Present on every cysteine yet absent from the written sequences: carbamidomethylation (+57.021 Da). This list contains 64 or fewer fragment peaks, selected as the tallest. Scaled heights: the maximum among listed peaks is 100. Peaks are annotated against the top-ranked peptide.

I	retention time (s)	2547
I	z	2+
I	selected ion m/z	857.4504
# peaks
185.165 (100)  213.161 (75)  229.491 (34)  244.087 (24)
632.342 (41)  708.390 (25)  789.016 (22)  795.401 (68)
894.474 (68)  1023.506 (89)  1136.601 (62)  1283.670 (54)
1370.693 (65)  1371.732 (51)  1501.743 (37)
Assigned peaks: y5 at 632.342, y6 +Y at 795.401, y7 +V at 894.474, y8 +E at 1023.506, y9 +L at 1136.601, y10 +F at 1283.670, y11 +S at 1370.693, y12 +M at 1501.743, b2 +VL at 213.161, a2 at 185.165
Shortlist:
1) VLMSFLEVYNETIR, 99%
Bond coverage: 8 of 13
Order taken from the database: V1-L2, N10-R14

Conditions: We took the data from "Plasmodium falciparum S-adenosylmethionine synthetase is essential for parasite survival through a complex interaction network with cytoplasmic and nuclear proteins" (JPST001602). The sample: organism: Plasmodium falciparum; strain: NF54; extract: streptavidin pull-down of biotinylated proteins; method: nanoLC-MS/MS Orbitrap Exploris 480 DDA positive mode. The digest was prepared with trypsin. MS2 fragmentation method: HCD.